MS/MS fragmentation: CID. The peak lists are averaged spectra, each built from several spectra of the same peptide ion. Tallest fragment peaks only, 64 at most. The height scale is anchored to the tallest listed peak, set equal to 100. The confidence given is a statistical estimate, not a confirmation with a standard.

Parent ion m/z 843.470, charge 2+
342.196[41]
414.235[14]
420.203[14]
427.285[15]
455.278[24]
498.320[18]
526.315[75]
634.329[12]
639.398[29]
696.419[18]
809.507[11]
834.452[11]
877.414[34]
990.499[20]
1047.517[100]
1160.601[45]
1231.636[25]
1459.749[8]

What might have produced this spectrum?
LIDLAIGINETLGESK, confident, 99%

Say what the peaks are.
mz,ion
342.196,b3
420.203,y4
427.285,a4
455.278,b4
498.320,a5
526.315,b5
634.329,y6
639.398,b6
696.419,b7
809.507,b8
834.452,precursor-H2O(2+)
877.414,y8
990.499,y9
1047.517,y10
1160.601,y11
1231.636,y12
1459.749,y14